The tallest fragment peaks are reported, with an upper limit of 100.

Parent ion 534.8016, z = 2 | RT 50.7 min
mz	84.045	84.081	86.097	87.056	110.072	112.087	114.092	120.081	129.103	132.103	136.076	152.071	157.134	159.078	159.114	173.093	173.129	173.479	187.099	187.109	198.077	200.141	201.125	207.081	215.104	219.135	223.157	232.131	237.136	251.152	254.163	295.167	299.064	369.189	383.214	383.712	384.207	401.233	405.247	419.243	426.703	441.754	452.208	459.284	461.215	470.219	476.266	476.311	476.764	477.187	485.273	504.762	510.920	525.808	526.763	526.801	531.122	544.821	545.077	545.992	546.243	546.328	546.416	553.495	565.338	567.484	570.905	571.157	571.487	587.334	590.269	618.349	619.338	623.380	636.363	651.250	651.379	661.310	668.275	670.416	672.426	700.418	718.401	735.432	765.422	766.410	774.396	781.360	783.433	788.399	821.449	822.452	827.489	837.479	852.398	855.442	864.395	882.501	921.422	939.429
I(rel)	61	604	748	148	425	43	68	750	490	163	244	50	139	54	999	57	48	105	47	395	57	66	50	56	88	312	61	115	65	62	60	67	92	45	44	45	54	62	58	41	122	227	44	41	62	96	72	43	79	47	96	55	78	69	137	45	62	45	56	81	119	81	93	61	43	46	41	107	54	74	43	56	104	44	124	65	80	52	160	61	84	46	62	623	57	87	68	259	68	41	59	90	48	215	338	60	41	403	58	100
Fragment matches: 232.131 -> y2 +NV; 369.189 -> y3 +H; 735.432 -> y6 +PRL; 882.501 -> y7 +F; 441.754 -> y7(2+); 187.109 -> b2 +SV; 587.334 -> b5 +FPR; 700.418 -> b6 +L; 837.479 -> b7 +H; 419.243 -> b7(2+); 476.266 -> b8(2+) +N; 215.104 -> y2-NH3; 718.401 -> y6-NH3; 159.114 -> a2; 672.426 -> a6; 223.157 -> int. LH-CO; 251.152 -> int. LH; 254.163 -> int. PR; 401.233 -> int. FPR; 618.349 -> int. PRLHN; 86.097 -> immonium L/I; 87.056 -> immonium N; 110.072 -> immonium H; 112.087 -> immonium R-NH3; 120.081 -> immonium F; 476.764 -> b8(2+) 13C
Peptide candidates:
1. SVFPRLHNV, probability 99%
PTMs: none | Formula: C49H77N15O12 | Intensity explained: 46% | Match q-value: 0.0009 | Observed mass: 1067.589 Da | Order not fixed by the main ion series: S1-V2, P4-R5

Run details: organism=Homo sapiens. The peptides were not produced by a protease digestion step. Instrument and fragmentation method: Orbitrap Fusion, HCD.